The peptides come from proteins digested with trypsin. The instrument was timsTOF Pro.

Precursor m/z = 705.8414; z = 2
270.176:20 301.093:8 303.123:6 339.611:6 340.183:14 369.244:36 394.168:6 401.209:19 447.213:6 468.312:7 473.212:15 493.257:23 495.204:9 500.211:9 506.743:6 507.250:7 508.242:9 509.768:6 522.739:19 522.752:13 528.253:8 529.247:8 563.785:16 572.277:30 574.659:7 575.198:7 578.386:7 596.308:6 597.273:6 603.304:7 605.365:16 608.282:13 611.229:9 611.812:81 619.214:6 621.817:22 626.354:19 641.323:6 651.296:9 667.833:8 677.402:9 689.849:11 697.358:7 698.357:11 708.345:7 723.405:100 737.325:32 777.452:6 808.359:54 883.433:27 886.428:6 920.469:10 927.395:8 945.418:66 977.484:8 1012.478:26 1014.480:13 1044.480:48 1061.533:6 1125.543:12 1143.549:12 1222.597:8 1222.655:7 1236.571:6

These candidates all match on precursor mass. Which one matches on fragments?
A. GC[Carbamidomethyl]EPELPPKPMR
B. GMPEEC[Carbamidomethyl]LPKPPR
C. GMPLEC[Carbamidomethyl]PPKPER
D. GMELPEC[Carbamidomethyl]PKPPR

GMPLEC[Carbamidomethyl]PPKPER (C). The number of matched b and y ions is 1 for A, 2 for B, 9 for C and 4 for D.

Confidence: 0.99
Peak labels:
340.183  int PLE
401.209  y3
500.211  int PLEC[Carbamidomethyl]
506.743  y8(2+)
507.250  y8(2+) 13C
528.253  b5
603.304  y10-NH3(2+)
611.812  y10(2+)
626.354  y5
723.405  y6
883.433  y7
1012.478  y8
1125.543  y9
1222.597  y10
1236.571  b11